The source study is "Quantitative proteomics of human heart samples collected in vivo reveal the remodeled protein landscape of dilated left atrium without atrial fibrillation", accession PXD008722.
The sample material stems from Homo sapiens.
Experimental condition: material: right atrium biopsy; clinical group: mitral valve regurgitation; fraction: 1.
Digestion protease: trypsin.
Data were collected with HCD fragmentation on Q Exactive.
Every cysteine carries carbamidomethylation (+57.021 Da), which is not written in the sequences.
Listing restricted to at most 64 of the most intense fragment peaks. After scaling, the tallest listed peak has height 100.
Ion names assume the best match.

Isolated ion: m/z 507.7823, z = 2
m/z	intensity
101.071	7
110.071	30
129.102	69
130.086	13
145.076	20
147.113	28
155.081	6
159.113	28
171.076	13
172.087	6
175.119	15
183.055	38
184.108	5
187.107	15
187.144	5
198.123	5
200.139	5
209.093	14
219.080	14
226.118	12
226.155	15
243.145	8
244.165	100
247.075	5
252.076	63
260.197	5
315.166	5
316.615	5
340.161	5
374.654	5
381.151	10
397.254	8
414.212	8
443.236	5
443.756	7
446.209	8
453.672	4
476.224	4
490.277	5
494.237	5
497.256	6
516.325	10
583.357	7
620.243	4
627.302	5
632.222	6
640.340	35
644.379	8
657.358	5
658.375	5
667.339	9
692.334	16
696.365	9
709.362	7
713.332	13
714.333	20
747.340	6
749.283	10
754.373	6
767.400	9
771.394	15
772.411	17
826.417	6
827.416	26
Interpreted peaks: 147.113: y1 +K, 244.165: y2 +P, 658.375: y6, 772.411: y7 +N, 243.145: b2 +NK, 771.394: b7, 129.102: y1-H2O, 130.086: y1-NH3, 226.155: y2-H2O, 226.118: b2-NH3, 340.161: b3-NH3, 754.373: b7-NH3, 315.166: internal NSI
Peptide call: NKNSIVDPK - almost certain, 99%
Mods: none; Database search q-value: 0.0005; Taxon: Homo sapiens; Precursor neutral mass: 1013.550 Da; Stretches of unproven order: N1-K2, S4-D7